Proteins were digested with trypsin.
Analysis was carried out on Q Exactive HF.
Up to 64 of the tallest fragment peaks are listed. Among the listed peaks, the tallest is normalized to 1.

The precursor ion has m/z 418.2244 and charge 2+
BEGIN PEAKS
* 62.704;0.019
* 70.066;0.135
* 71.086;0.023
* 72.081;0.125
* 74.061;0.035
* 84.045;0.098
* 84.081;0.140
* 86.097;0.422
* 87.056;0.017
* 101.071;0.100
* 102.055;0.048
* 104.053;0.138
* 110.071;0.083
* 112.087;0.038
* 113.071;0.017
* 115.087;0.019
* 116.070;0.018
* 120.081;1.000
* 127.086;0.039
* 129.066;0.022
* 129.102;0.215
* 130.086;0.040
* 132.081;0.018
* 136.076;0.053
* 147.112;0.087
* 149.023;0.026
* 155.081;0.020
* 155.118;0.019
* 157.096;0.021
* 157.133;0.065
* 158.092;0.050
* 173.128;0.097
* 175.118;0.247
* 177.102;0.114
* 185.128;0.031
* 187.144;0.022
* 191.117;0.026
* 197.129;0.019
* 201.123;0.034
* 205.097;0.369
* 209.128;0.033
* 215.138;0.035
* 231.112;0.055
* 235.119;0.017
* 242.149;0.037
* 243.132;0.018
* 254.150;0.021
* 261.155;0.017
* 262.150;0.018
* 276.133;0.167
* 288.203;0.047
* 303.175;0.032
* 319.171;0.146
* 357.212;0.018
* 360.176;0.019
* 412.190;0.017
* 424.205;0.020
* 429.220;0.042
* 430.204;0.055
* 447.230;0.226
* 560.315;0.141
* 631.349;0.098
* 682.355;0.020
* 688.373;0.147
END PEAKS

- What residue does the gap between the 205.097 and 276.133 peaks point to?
  Observed difference: 71.036. Matching residue: alanine (A). Residue mass: 71.037.

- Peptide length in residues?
  Length: 8 residues.

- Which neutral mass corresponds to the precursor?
  834.434 Da, i.e. (m/z − 1.00728) × 2.

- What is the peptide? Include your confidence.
  FGALQGSR
Chance of being right: 0.99
Close rivals: none

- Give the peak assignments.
  y1 +R	175.118
y2 +S	262.150
y3 +G	319.171
y4 +Q	447.230
y5 +L	560.315
y6 +A	631.349
y7 +G	688.373
b2 +FG	205.097
b3 +A	276.133
y1-17	158.092
y4-18	429.220
y4-17	430.204
a2	177.102
internal GA	129.066
internal AL-28	157.133
internal AL	185.128
internal LQ	242.149
imm. Q-17	84.045
imm. L/I	86.097
imm. Q	101.071
imm. R-17	112.087
imm. F	120.081

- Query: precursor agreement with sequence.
  The m/z should be 418.2247 in theory, so the error is -0.7 ppm.

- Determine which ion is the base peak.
  Assignment for m/z 120.081: imm. F, i.e. the immonium ion of phenylalanine.